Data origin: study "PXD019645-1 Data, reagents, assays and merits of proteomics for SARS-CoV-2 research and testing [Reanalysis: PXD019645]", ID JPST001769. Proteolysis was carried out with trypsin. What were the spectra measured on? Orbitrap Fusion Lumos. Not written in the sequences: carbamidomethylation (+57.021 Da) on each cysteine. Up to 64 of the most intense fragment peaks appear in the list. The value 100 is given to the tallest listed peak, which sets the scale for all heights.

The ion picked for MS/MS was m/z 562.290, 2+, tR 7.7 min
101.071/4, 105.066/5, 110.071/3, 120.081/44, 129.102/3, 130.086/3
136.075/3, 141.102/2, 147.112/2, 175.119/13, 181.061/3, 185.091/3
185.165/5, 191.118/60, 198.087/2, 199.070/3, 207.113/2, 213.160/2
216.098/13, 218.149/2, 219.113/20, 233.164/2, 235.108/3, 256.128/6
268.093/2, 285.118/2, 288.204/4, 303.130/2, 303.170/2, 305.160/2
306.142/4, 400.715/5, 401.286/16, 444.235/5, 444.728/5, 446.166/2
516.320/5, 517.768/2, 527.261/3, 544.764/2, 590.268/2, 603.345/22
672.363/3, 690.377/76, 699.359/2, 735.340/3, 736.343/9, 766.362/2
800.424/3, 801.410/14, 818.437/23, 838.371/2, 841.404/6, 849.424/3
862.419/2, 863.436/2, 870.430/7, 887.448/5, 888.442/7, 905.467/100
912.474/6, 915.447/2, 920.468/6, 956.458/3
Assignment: AFSQSSDLIR
Probability correct: 0.99
Not ruled out: n/a
Modifications: none
Monoisotopic mass: 1122.5669 Da
Share of listed intensity explained: 80%
Bonds covered: 8 of 9
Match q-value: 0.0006
Observed mass: 1122.565 Da
Residues the ladder does not order: A1-F2
Annotated peaks: y1+ (175.119), y2+ (288.204), y3+ (401.286), y4+ (516.320), y5+ (603.345), y6+ (690.377), y7+ (818.437), y8+ (905.467), b2+ (219.113), b3+ (306.142), y6-H2O+ (672.363), y7-H2O+ (800.424), y7-NH3+ (801.410), y7-H2O++ (400.715), y8-H2O+ (887.448), y8-NH3+ (888.442), y8-H2O++ (444.235), y8-NH3++ (444.728), y9-H2O++ (517.768), a2+ (191.118), int. SQ-H2O (198.087), int. FS-CO (207.113), int. SQ (216.098), int. FS (235.108), int. SQS-H2O (285.118), int. SQS (303.130), Imm-Q (101.071), Imm-F (120.081)